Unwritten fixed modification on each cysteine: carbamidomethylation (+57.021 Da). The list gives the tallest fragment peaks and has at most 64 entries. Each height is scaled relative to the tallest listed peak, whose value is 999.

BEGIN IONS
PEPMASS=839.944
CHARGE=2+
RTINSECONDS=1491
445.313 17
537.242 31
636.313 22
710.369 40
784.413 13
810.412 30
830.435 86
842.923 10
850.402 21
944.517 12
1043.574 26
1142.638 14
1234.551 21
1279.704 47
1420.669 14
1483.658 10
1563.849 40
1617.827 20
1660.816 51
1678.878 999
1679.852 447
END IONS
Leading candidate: DNGIHVVDSPAEIGKK [90%]
PTMs: none; Elemental formula: C72H119N21O25; Calculated mass: 1677.8686 Da; Intensity explained: 63%; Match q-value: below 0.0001; Source protein: Succinate--CoA ligase [ADP-forming] subunit alpha (sucD, A5FFV4); Position in protein: 269-284; Neutral mass: 1677.873 Da
Fragment assignments:
445.313,y4
537.242,b5
636.313,b6
850.402,b8
944.517,y9
1043.574,y10
1142.638,y11
1234.551,b12
1279.704,y12
1563.849,y15
1678.878,parent

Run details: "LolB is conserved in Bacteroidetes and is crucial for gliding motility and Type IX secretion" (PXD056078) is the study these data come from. Taxonomy: Flavobacterium johnsoniae. The proteins were cleaved with trypsin. The measurements were made on timsTOF Pro.